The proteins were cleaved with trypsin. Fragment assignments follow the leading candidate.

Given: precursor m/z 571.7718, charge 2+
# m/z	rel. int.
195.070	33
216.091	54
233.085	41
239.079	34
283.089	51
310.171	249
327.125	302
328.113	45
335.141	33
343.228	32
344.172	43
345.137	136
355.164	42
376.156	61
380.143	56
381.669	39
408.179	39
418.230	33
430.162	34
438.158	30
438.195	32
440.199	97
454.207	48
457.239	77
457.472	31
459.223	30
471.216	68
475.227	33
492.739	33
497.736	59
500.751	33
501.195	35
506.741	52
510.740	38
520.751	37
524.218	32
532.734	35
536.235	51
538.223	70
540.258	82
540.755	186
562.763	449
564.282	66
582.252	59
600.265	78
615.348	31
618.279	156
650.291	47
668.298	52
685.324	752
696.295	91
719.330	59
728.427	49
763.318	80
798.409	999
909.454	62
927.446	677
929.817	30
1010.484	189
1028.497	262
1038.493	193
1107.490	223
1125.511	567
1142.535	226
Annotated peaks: 310.171 y2, 327.125 b3-18, 328.113 b3-17, 345.137 b3, 376.156 internal NNF, 457.239 y3, 471.216 internal ELNN, 562.763 prec-18^2, 668.298 b6-18, 685.324 y5, 798.409 y6, 927.446 y7, 1010.484 y8-18, 1028.497 y8, 1142.535 prec
Peptide matches: {"NTELNNFYK": "secure, 99%"}
PTMs: none
Chemical formula: C51H75N13O17
Bonds covered: 6 of 8
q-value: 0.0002
Residues whose order the peaks leave open: Y8-K9